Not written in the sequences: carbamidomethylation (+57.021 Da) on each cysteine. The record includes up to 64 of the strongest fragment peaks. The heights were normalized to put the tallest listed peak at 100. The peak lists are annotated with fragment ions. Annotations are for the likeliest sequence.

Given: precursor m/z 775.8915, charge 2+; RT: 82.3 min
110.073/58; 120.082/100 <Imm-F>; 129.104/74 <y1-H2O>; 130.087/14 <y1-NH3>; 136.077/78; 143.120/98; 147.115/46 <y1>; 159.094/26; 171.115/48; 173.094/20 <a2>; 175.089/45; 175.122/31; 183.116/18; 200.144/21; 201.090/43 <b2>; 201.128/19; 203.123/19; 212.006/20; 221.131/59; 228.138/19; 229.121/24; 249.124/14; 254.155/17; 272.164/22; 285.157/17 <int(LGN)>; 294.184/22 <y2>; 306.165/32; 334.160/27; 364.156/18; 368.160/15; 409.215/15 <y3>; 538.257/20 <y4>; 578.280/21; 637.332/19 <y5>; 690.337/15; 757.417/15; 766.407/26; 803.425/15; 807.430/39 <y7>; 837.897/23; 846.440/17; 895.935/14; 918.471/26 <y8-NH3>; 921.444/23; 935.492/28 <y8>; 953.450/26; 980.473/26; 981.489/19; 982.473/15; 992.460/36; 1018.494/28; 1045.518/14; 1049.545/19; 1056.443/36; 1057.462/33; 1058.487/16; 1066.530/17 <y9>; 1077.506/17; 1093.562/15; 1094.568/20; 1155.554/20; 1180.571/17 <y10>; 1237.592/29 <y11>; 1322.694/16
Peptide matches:
1) AELGNMQGLVEDFK 0.99
Molecular formula: C67H107N17O23S | Calculated mass: 1549.7446 Da | Precursor mass error: +15.3 ppm | From protein: Keratin, type II cytoskeletal 8 (KRT8, P05787) | Cleavage: one end was not made by the enzyme

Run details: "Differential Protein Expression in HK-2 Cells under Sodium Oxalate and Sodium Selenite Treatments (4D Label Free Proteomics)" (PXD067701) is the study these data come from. Sample organism: Homo sapiens. Conditions of this sample: strain: HK-2; material: cells. The protease here was trypsin. Measured on Q Exactive (HCD).